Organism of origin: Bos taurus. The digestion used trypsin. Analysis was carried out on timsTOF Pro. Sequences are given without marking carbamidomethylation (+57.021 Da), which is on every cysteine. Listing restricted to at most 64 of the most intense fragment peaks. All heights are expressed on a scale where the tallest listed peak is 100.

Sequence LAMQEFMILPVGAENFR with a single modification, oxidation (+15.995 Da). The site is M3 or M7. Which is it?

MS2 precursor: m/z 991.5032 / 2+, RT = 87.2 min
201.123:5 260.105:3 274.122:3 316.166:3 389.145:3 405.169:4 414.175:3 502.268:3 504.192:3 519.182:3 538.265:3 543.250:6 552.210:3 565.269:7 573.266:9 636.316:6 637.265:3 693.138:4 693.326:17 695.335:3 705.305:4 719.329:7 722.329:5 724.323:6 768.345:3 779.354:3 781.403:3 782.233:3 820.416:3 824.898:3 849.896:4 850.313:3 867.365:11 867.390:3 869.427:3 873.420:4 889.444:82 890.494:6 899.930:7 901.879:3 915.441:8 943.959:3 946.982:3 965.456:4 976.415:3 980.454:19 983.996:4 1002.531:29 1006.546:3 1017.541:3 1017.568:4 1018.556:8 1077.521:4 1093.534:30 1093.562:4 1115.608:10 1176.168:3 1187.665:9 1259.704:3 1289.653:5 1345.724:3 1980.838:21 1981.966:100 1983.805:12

Evidence: b3 at 316.166 and b5 at 573.266. Fits M7. Does not fit M3. The modification lies on M7, hence LAMQEFM(+15.99)ILPVGAENFR.

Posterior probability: 0.90
Ions assigned: 565.269 y4, 693.326 y6, 889.444 y8, 1002.531 y9, 1115.608 y10, 316.166 b3, 573.266 b5, 867.365 b7, 980.454 b8, 1093.534 b9, 1289.653 b11, 1345.724 y12-CH4SO, 824.898 y14-H2O(2+), 1981.966 parent, 260.105 internal MQ, 389.145 internal MQE, 552.210 internal QEFM(+15.99)